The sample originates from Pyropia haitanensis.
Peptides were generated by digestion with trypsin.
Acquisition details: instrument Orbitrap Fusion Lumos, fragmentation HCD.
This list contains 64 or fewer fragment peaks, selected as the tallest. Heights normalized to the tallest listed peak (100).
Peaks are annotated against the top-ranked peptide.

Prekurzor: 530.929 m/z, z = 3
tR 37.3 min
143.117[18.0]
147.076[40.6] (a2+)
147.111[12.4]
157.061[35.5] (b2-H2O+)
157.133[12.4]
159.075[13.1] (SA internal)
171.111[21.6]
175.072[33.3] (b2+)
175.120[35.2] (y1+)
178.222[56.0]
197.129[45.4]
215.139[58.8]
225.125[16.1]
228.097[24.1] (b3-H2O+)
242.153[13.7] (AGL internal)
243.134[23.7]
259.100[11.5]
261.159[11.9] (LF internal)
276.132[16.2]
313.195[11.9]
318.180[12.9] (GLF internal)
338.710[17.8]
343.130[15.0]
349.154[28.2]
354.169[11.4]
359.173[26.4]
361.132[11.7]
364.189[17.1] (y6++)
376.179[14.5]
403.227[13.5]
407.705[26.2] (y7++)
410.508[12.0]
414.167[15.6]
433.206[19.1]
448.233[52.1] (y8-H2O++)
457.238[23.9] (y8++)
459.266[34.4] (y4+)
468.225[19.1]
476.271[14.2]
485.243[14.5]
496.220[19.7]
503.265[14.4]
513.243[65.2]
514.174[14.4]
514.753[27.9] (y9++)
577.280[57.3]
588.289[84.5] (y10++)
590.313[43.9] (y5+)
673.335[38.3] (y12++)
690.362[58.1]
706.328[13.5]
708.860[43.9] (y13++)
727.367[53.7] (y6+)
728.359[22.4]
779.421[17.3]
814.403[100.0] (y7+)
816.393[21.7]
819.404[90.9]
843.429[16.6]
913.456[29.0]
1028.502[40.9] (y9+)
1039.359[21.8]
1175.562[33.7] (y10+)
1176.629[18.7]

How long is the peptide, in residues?
A total of 15 residues.

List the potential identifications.
- SSAGLFDVSHMGQVR | 0.99

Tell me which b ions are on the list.
b2.

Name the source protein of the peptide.
Uncharacterized protein (I4F81_001143, A0ACC3BKU8, Pyropia yezoensis), residues 93 to 107.